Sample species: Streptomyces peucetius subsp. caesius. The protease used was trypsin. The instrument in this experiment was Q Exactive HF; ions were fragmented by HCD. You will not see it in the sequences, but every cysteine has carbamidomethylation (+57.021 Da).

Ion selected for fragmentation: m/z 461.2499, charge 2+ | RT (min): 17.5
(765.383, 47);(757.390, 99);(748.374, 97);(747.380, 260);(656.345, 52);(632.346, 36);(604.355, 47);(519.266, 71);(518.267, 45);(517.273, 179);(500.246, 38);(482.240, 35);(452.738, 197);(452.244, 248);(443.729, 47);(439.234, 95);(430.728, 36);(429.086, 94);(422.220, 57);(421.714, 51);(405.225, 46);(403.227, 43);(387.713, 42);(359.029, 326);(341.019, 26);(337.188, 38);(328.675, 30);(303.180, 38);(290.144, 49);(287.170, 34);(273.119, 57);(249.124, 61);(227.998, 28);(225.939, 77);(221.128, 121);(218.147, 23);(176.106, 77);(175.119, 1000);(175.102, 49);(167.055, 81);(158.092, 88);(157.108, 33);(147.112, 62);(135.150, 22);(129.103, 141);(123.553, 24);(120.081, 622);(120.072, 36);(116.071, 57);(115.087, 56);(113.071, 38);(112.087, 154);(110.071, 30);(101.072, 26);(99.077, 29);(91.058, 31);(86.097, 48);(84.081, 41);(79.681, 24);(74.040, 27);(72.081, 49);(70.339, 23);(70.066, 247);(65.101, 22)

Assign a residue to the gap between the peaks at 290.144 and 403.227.
A residue mass of 113.084, that of leucine or isoleucine (L/I), matches the observed gap of 113.083.

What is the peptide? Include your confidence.
FTRNIDR
Assignment confidence: firm, 99%

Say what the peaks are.
| m/z | ion |
|---|---|
| 175.119 | y1+ |
| 120.081 | Imm-F |
| 747.380 | b6+ |
| 452.244 | parent-H2O++ |
| 452.738 | parent-NH3++ |
| 517.273 | y4+ |
| 112.087 | Imm-R-NH3 |
| 221.128 | a2+ |
| 757.390 | y6-NH3+ |
| 158.092 | y1-NH3+ |
| 519.266 | b4+ |
| 249.124 | b2+ |
| 273.119 | y2-NH3+ |
| 656.345 | y5-NH3+ |
| 290.144 | y2+ |
| 86.097 | Imm-L/I |
| 604.355 | a5+ |
| 405.225 | b3+ |
| 403.227 | y3+ |
| 387.713 | y6++ |
| 337.188 | y5++ |
| 500.246 | y4-NH3+ |
| 632.346 | b5+ |
| 157.108 | y1-H2O+ |
| 328.675 | y5-NH3++ |

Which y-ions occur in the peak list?
y1, y2, y3, y4, y5 and y6.

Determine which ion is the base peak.
At m/z 175.119 the ion is y1+, which denotes the last residue (R), charge 1+.

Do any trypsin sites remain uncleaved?
Yes, 1: after R3.

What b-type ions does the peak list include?
b2, b3, b4, b5 and b6.